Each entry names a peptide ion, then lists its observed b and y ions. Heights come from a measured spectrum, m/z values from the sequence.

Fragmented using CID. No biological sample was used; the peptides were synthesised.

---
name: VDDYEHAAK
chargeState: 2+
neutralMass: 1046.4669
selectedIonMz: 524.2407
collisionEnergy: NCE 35
mz: [147.113, 215.103, 218.150, 278.148, 289.187, 330.130, 359.680, 380.151, 415.669, 417.193, 426.246, 451.188, 474.707, 493.193, 555.289, 622.235, 718.352, 759.294, 830.332, 833.379, 901.369, 948.406]
RelativeIntensity: [1, 24, 11, 1, 16, 24, 9, 4, 13, 90, 30, 7, 100, 30, 39, 5, 48, 17, 17, 100, 44, 41]
ann: ["y1", "b2", "y2", "y5(2+)", "y3", "b3", "y6(2+)", "b6(2+)", "b7(2+)", "y7(2+)", "y4", "b8(2+)", "y8(2+)", "b4", "y5", "b5", "y6", "b6", "b7", "y7", "b8", "y8"]

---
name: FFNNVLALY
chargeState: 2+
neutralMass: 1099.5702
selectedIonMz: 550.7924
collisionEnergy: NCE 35
mz: [182.081, 295.144, 295.165, 366.202, 409.187, 479.286, 523.230, 578.355, 622.298, 692.398, 735.382, 806.420, 806.441, 919.504, 953.509]
RelativeIntensity: [49, 28, 28, 23, 2, 36, 10, 7, 43, 1, 49, 38, 38, 100, 1]
ann: ["y1", "b2", "y2", "y3", "b3", "y4", "b4", "y5", "b5", "y6", "b6", "b7", "y7", "b8", "y8"]

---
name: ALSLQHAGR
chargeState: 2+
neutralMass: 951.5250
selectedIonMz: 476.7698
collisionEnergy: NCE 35
mz: [175.119, 185.128, 220.622, 232.140, 272.160, 284.651, 303.178, 341.193, 361.203, 384.709, 440.236, 441.251, 513.303, 568.295, 650.362, 681.379, 721.399, 768.411, 778.421, 881.495]
RelativeIntensity: [5, 9, 1, 8, 9, 4, 15, 11, 1, 100, 43, 17, 4, 35, 9, 13, 7, 41, 2, 1]
ann: ["y1", "b2", "y4(2+)", "y2", "b3", "y5(2+)", "y3", "y6(2+)", "b7(2+)", "y7(2+)", "y4", "y8(2+)", "b5", "y5", "b6", "y6", "b7", "y7", "b8", "y8"]

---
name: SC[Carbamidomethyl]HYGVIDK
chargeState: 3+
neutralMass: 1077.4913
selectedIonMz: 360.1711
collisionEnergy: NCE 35
mz: [147.113, 188.116, 193.068, 237.650, 248.070, 262.140, 266.160, 274.600, 303.110, 347.692, 352.645, 375.224, 385.129, 409.187, 416.222, 466.700, 474.292, 496.237, 531.314, 548.192, 605.214, 694.377, 704.282, 817.366, 831.436]
RelativeIntensity: [16, 11, 2, 6, 4, 20, 2, 2, 10, 29, 23, 84, 11, 7, 27, 23, 18, 100, 14, 4, 10, 4, 16, 1, 1]
ann: ["y1", "y3(2+)", "b3(2+)", "y4(2+)", "b2", "y2", "y5(2+)", "b4(2+)", "b5(2+)", "y6(2+)", "b6(2+)", "y3", "b3", "b7(2+)", "y7(2+)", "b8(2+)", "y4", "y8(2+)", "y5", "b4", "b5", "y6", "b6", "b7", "y7"]

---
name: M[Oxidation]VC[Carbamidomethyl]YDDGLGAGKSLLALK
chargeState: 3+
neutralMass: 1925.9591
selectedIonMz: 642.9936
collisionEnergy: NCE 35
mz: [247.111, 260.197, 279.205, 331.234, 407.142, 415.279, 444.318, 450.797, 479.308, 535.850, 557.402, 564.361, 570.205, 621.874, 642.273, 679.388, 685.232, 760.920, 772.529, 800.259, 829.551, 834.392, 840.935, 890.469, 890.934, 900.588, 957.609, 970.365, 1027.386, 1070.693, 1098.423, 1127.715, 1155.445, 1242.742, 1357.769]
RelativeIntensity: [4, 1, 1, 1, 4, 1, 1, 1, 4, 1, 1, 5, 4, 53, 1, 10, 1, 26, 1, 2, 2, 2, 100, 8, 8, 1, 1, 1, 1, 1, 1, 1, 1, 1, 1]
ann: ["b2", "y2", "y5(2+)", "y3", "b3", "y8(2+)", "y4", "y9(2+)", "y10(2+)", "y11(2+)", "y5", "y12(2+)", "b4", "y13(2+)", "b12(2+)", "y14(2+)", "b5", "y15(2+)", "y7", "b6", "y8", "b16(2+)", "y16(2+)", "y17(2+)", "b17(2+)", "y9", "y10", "b8", "b9", "y11", "b10", "y12", "b11", "y13", "y14"]

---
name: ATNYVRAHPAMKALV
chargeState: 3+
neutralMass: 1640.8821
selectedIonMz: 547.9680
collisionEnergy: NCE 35
mz: [173.092, 231.170, 281.175, 287.135, 302.207, 353.188, 365.220, 430.302, 450.198, 457.236, 469.268, 541.281, 561.343, 596.853, 606.801, 632.380, 670.848, 678.384, 705.368, 706.367, 729.433, 735.406, 762.909, 776.405, 866.492, 913.464, 937.529, 1081.554, 1093.630, 1212.594]
RelativeIntensity: [4, 4, 1, 4, 1, 1, 93, 10, 6, 69, 3, 6, 12, 28, 6, 10, 47, 19, 7, 23, 63, 100, 31, 8, 2, 71, 1, 1, 1, 1]
ann: ["b2", "y2", "y5(2+)", "b3", "y3", "b6(2+)", "y7(2+)", "y4", "b4", "b8(2+)", "y9(2+)", "b10(2+)", "y5", "y11(2+)", "b11(2+)", "y6", "b12(2+)", "y12(2+)", "b6", "b13(2+)", "y7", "y13(2+)", "b14(2+)", "b7", "y8", "b8", "y9", "b10", "y10", "b11"]

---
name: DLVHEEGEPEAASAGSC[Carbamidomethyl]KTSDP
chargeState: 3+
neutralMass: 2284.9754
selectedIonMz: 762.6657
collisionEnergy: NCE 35
mz: [229.118, 231.098, 274.140, 318.130, 328.187, 354.155, 390.680, 419.177, 426.182, 455.201, 505.216, 547.272, 568.249, 576.253, 594.288, 639.286, 689.301, 707.303, 718.320, 723.331, 746.831, 753.822, 782.333, 790.347, 794.335, 846.854, 851.356, 870.362, 909.395, 911.376, 934.410, 984.934, 1006.448, 1009.425, 1028.450, 1029.439, 1080.463, 1085.963, 1085.981, 1135.490, 1151.500, 1206.527, 1277.564, 1364.596, 1435.634]
RelativeIntensity: [1, 1, 1, 1, 1, 1, 1, 1, 1, 1, 1, 1, 1, 1, 1, 7, 6, 3, 17, 2, 4, 31, 1, 3, 2, 1, 6, 3, 2, 2, 4, 6, 1, 1, 21, 4, 1, 100, 100, 1, 1, 1, 1, 1, 1]
ann: ["b2", "y2", "y5(2+)", "y3", "b3", "y6(2+)", "b7(2+)", "y4", "y8(2+)", "b8(2+)", "y10(2+)", "y5", "b10(2+)", "y12(2+)", "b5", "b12(2+)", "y14(2+)", "y6", "b14(2+)", "b6", "b15(2+)", "y15(2+)", "y16(2+)", "b16(2+)", "y7", "y17(2+)", "y8", "b17(2+)", "b8", "y18(2+)", "b18(2+)", "b19(2+)", "b9", "y10", "b20(2+)", "y20(2+)", "y11", "b21(2+)", "y21(2+)", "b10", "y12", "b11", "b12", "b13", "b14"]

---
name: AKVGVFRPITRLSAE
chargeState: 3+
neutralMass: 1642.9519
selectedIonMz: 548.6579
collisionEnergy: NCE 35
mz: [200.139, 219.098, 228.152, 288.161, 299.208, 306.130, 356.229, 379.737, 395.227, 419.214, 428.264, 443.753, 455.298, 484.806, 521.804, 535.329, 575.315, 595.338, 602.366, 613.380, 644.872, 669.922, 673.383, 676.362, 713.438, 722.917, 748.957, 758.467, 786.965, 789.446, 855.520, 886.499, 968.604, 1042.600]
RelativeIntensity: [8, 1, 1, 1, 5, 1, 1, 2, 1, 1, 1, 1, 1, 1, 1, 1, 1, 6, 1, 1, 5, 1, 53, 1, 1, 100, 2, 1, 1, 1, 1, 2, 1, 1]
ann: ["b2", "y2", "b5(2+)", "y5(2+)", "b3", "y3", "b4", "b7(2+)", "y7(2+)", "y4", "b8(2+)", "y8(2+)", "b5", "b9(2+)", "y9(2+)", "b10(2+)", "y5", "y10(2+)", "b6", "b11(2+)", "y11(2+)", "b12(2+)", "y12(2+)", "y6", "b13(2+)", "y13(2+)", "b14(2+)", "b7", "y14(2+)", "y7", "b8", "y8", "b9", "y9"]

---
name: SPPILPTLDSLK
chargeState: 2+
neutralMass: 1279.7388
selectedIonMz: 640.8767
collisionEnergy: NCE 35
mz: [185.092, 260.197, 282.145, 347.229, 387.224, 395.229, 443.766, 462.256, 500.308, 508.313, 548.834, 575.340, 597.361, 605.366, 676.388, 706.413, 773.440, 819.497, 886.524, 934.524, 999.608, 1021.556, 1096.661, 1134.641]
RelativeIntensity: [3, 1, 5, 5, 1, 13, 1, 2, 1, 63, 85, 1, 30, 5, 1, 1, 100, 2, 35, 6, 11, 1, 89, 3]
ann: ["b2", "y2", "b3", "y3", "y7(2+)", "b4", "y8(2+)", "y4", "y9(2+)", "b5", "y10(2+)", "y5", "y11(2+)", "b6", "y6", "b7", "y7", "b8", "y8", "b9", "y9", "b10", "y10", "b11"]

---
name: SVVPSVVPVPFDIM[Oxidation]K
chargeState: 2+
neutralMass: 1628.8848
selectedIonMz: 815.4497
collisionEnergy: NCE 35
mz: [286.176, 294.148, 383.229, 407.232, 470.261, 481.754, 522.259, 531.289, 569.329, 624.339, 668.398, 669.328, 672.865, 722.399, 765.451, 766.380, 771.934, 864.519, 865.449, 962.502, 1061.570, 1108.640, 1160.638, 1223.667, 1247.670, 1336.751, 1344.723, 1443.792, 1483.786]
RelativeIntensity: [1, 1, 5, 1, 1, 1, 1, 1, 7, 1, 11, 2, 100, 19, 1, 10, 1, 5, 2, 39, 23, 1, 1, 1, 1, 1, 10, 1, 1]
ann: ["b3", "y2", "b4", "y3", "b5", "y8(2+)", "y4", "y9(2+)", "b6", "y11(2+)", "b7", "y5", "y12(2+)", "y13(2+)", "b8", "y6", "y14(2+)", "b9", "y7", "y8", "y9", "b11", "y10", "b12", "y11", "b13", "y12", "y13", "b14"]